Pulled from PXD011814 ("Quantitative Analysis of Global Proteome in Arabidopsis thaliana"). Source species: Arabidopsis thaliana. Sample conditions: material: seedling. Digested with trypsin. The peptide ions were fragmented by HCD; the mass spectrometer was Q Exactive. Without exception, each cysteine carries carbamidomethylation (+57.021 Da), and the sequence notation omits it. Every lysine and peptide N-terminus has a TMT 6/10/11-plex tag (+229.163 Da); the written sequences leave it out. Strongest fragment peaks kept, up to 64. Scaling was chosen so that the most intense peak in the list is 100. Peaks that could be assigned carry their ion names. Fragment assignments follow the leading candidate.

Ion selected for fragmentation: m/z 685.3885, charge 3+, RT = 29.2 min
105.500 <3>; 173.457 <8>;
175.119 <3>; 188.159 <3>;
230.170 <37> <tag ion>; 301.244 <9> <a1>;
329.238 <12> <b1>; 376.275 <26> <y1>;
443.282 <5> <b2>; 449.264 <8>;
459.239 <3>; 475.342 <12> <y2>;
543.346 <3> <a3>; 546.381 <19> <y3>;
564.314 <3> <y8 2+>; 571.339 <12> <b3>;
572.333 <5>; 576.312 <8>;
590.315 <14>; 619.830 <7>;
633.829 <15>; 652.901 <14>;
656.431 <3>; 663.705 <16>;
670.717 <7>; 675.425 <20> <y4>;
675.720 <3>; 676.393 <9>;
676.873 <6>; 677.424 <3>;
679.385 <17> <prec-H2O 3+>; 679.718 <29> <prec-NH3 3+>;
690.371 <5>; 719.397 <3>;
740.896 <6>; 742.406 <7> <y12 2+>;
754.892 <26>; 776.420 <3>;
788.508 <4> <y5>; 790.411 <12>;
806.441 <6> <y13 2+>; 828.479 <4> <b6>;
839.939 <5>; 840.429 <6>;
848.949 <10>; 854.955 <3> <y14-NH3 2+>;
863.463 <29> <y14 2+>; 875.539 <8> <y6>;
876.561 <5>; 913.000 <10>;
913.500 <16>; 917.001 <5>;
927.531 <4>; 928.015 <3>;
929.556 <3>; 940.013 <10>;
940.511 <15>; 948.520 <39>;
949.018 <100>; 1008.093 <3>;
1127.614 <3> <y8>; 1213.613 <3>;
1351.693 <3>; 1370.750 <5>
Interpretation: VNQIGSVTESIEAVK plus a sodium ion in place of a proton (+21.982 Da), site not determined [probable]